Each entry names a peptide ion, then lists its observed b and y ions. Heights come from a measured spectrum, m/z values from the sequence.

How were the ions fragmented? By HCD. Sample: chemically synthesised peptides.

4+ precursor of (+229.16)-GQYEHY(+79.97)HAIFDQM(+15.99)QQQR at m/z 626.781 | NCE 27
[175.119, 21](y1) [280.151, 3](y4++) [303.178, 30](y2) [353.669, 16](y5++) [408.839, 3](b7+++) [415.250, 2](b2)
[417.698, 14](y6++) [422.711, 3](b5++) [431.236, 44](y3) [432.518, 19](b8+++) [470.213, 32](b9+++) [475.211, 10](y7++)
[519.236, 16](b10+++) [544.226, 4](b6++) [548.746, 19](y8++) [557.578, 95](b11+++) [559.295, 70](y4) [578.314, 3](b3)
[599.922, 4](y13+++) [600.264, 68](b12+++) [605.288, 2](y9++) [612.755, 37](b7++) [648.274, 100](b8++) [649.276, 68](b13+++)
[691.962, 15](b14+++) [704.816, 95](b9++) [706.330, 41](y5) [734.649, 10](b15+++) [777.335, 5](b16+++) [778.350, 30](b10++)
[834.389, 11](y6) [835.864, 63](b11++) [899.380, 2](y13++) [899.893, 26](b12++) [949.416, 13](y7) [973.411, 8](b13++)
[1037.440, 2](b14++) [1087.445, 2](b6) [1096.484, 7](y8)

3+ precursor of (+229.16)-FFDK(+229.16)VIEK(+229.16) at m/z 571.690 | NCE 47
[376.276, 99](y1) [377.239, 73](b1) [498.800, 27](b4++) [505.318, 59](y2) [524.307, 24](b2) [537.868, 25](y5++)
[548.334, 18](b5++) [595.381, 2](y6++) [604.876, 5](b6++) [618.402, 50](y3) [639.334, 100](b3) [668.916, 7](y7++)
[717.471, 26](y4) [996.592, 4](b4)

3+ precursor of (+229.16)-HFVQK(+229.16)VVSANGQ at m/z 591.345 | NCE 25
[147.076, 32](y1) [204.098, 16](y2) [318.141, 6](y3) [367.229, 7](b1) [476.210, 12](y5) [549.845, 17](b5++)
[575.278, 6](y6) [580.335, 17](y9++) [599.379, 45](b6++) [648.913, 100](b7++) [692.429, 27](b8++) [727.948, 31](b9++)
[784.969, 43](b10++) [813.480, 44](b11++)

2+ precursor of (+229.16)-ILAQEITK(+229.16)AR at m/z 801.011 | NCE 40
[175.119, 54](y1) [246.156, 8](y2) [343.254, 100](b1) [456.338, 59](b2) [527.375, 24](b3) [573.346, 8](y8++)
[603.414, 8](y3) [629.888, 4](y9++) [655.434, 18](b4) [678.437, 9](b8++) [704.462, 12](y4) [713.955, 4](b9++)
[784.477, 28](b5) [817.546, 24](y5) [897.561, 10](b6) [946.588, 14](y6) [998.608, 7](b7) [1074.647, 22](y7)
[1145.684, 50](y8) [1258.768, 60](y9) [1426.903, 15](b9)

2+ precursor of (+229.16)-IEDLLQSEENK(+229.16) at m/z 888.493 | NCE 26
[343.254, 35](b1) [376.276, 21](y1) [472.297, 28](b2) [490.319, 35](y2) [587.324, 100](b3) [619.361, 22](y3)
[700.408, 30](b4) [748.404, 12](y4) [813.492, 39](b5) [835.436, 37](y5) [941.551, 27](b6) [963.494, 30](y6)
[1028.583, 6](b7) [1076.578, 18](y7) [1157.625, 8](b8) [1189.663, 42](y8) [1286.668, 12](b9) [1304.690, 12](y9)
[1400.711, 5](b10) [1433.732, 14](y10)

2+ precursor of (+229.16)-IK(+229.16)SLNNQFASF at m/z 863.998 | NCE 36
[166.086, 6](y1) [253.118, 9](y2) [343.254, 6](b1) [507.839, 16](b5++) [564.861, 47](b6++) [628.890, 100](b7++)
[700.512, 7](b2) [702.424, 29](b8++) [737.943, 13](b9++) [781.459, 3](b10++) [787.544, 5](b3) [900.628, 4](b4)
[1014.671, 7](b5) [1128.714, 10](b6) [1256.773, 5](b7) [1403.841, 1](b8)

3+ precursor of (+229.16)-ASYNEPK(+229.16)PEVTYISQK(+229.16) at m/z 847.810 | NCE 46
[301.207, 100](b1) [376.276, 75](y1) [388.239, 99](b2) [504.334, 27](y2) [551.303, 55](b3) [591.366, 66](y3)
[624.853, 21](b7++) [665.346, 87](b4) [673.379, 1](b8++) [704.450, 21](y4) [737.901, 17](b9++) [787.435, 2](b10++)
[794.388, 62](b5) [837.959, 3](b11++) [867.514, 10](y5) [891.441, 14](b6) [968.561, 9](y6) [1019.549, 2](b14++)
[1067.630, 5](y7) [1248.699, 2](b7) [1293.725, 5](y9)

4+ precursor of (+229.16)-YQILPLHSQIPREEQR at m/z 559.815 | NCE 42
[175.119, 13](y1) [303.178, 21](y2) [393.234, 23](b1) [407.712, 2](y6++) [427.222, 4](y10+++) [432.220, 4](y3)
[521.292, 100](b2) [528.283, 3](y8++) [561.263, 2](y4) [571.799, 19](y9++) [634.376, 40](b3) [640.329, 21](y10++)
[696.871, 7](y11++) [745.397, 23](y12++) [747.460, 12](b4) [801.939, 1](y13++) [814.417, 3](y6) [957.597, 1](b6)

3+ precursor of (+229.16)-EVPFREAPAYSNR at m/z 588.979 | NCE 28
[175.119, 61](y1) [289.162, 8](y2) [354.177, 55](y6++) [359.213, 32](b1) [376.194, 11](y3) [429.755, 53](b5++)
[458.281, 69](b2) [494.277, 43](b6++) [529.795, 33](b7++) [539.257, 11](y4) [610.294, 19](y5) [613.840, 64](b9++)
[654.328, 36](y11++) [695.372, 90](b10++) [702.402, 13](b4) [703.862, 67](y12++) [707.347, 100](y6) [738.888, 45](b11++)
[778.384, 27](y7) [795.909, 85](b12++) [907.427, 37](y8)

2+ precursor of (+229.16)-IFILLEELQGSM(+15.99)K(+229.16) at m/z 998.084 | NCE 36
[343.254, 79](b1) [376.276, 51](y1) [490.323, 97](b2) [523.311, 4](y2) [603.407, 100](b3) [667.365, 19](y4)
[716.491, 82](b4) [795.423, 9](y5) [829.575, 36](b5) [908.507, 9](y6) [958.617, 43](b6) [1037.550, 6](y7)
[1087.660, 46](b7) [1166.592, 13](y8) [1200.744, 19](b8) [1279.677, 11](y9) [1328.803, 37](b9) [1385.824, 4](b10)
[1392.761, 8](y10) [1472.856, 4](b11)